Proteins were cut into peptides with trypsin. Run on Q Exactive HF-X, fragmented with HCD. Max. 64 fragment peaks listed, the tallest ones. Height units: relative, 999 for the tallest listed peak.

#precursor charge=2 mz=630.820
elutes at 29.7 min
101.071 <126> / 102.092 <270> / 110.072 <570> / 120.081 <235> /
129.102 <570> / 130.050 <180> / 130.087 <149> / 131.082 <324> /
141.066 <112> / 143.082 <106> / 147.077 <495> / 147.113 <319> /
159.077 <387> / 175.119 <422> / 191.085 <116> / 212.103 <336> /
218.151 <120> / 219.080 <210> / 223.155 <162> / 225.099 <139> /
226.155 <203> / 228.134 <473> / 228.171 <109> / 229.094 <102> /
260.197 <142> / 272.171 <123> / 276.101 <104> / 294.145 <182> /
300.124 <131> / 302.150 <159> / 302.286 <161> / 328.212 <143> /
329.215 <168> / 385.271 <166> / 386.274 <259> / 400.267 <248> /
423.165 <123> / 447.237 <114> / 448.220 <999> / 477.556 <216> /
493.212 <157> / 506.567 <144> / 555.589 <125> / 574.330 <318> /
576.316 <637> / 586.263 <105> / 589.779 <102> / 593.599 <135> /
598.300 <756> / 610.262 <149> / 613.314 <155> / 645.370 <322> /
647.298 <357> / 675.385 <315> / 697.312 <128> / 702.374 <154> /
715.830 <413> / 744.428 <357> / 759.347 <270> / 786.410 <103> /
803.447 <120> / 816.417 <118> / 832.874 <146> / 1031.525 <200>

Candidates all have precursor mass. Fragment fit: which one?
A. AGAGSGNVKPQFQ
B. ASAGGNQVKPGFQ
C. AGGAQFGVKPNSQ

B, that is, ASAGGNQVKPGFQ. b and y ion matches: 2 for A, 9 for B and 1 for C.

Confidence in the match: 99%
What each peak is: [(101.071, "immonium Q"), (120.081, "immonium F"), (130.050, "y1-NH3+"), (131.082, "a2+"), (141.066, "b2-H2O+"), (147.077, "y1+"), (159.077, "b2+"), (212.103, "b3-H2O+"), (229.094, "internal GGN"), (294.145, "y2+"), (302.150, "internal PGF"), (448.220, "y4+"), (576.316, "y5+"), (586.263, "b7+"), (675.385, "y6+"), (786.410, "y7-NH3+"), (803.447, "y7+"), (1031.525, "y10+")]